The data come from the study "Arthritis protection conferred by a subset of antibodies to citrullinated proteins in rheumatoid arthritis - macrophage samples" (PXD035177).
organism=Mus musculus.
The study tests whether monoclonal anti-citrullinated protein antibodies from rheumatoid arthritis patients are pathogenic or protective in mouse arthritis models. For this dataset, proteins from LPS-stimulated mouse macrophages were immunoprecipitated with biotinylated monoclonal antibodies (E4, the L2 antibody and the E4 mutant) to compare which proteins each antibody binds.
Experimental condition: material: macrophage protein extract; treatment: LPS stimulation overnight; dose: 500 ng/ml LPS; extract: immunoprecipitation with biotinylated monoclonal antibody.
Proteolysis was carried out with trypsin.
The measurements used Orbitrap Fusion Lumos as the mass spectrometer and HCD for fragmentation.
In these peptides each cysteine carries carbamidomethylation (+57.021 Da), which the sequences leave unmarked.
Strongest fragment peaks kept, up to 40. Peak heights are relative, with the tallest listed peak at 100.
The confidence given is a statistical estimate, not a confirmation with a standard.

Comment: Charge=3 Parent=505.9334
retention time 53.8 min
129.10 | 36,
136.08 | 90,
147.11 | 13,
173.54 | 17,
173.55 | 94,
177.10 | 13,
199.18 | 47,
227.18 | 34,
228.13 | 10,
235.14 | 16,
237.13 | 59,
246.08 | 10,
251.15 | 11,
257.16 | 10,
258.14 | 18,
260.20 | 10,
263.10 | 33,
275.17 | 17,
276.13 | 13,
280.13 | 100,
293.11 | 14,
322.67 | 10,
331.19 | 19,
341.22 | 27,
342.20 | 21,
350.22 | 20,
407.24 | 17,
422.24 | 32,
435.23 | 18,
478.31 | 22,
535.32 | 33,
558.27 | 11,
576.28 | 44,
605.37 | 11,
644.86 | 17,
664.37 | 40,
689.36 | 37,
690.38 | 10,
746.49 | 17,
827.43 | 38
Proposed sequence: GFKDQIYEIFQK
Match probability: 99%
Other candidates: none close
PTMs: none
Chemical formula: C72H106N16O20
Precursor error: +0.9 ppm
Residues whose order the peaks leave open: G1-Q5
Explained peaks: 147.11: y(1) | 275.17: y(2) | 422.24: y(3) | 535.32: y(4) | 664.37: y(5) | 827.43: y(6) | 576.28: b(5) | 689.36: b(6) | 129.10: y(1)-18 | 257.16: y(2)-18 | 258.14: y(2)-17 | 558.27: b(5)-18 | 280.13: b(5)-17(2+) | 177.10: a(2) | 276.13: int FQ | 293.11: int YE | 136.08: imm Y